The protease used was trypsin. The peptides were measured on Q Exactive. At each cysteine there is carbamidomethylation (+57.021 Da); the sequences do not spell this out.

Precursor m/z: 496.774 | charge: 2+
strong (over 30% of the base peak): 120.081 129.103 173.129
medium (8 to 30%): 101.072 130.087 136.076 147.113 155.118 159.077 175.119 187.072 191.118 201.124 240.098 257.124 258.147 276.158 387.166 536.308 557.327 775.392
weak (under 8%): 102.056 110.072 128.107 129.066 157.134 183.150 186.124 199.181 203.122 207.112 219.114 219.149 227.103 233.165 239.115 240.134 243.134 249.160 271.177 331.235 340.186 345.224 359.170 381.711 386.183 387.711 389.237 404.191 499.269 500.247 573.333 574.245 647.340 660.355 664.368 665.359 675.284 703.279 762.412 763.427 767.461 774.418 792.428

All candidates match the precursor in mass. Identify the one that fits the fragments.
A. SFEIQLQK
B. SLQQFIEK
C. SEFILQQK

Option: B; peptide: SLQQFIEK. For the b and y ions, the match counts are 1 for A, 7 for B and 1 for C.

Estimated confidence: 99%
Peak labels: 147.11: y1+; 276.16: y2+; 389.24: y3+; 536.31: y4+; 664.37: y5+; 792.43: y6+; 201.12: b2+; 129.10: y1-H2O+; 130.09: y1-NH3+; 258.15: y2-H2O+; 647.34: y5-NH3+; 774.42: y6-H2O+; 387.71: y6-H2O++; 173.13: a2+; 243.13: int IE; 257.12: int QQ; 404.19: int QQF; 101.07: imm. Q; 102.06: imm. E; 120.08: imm. F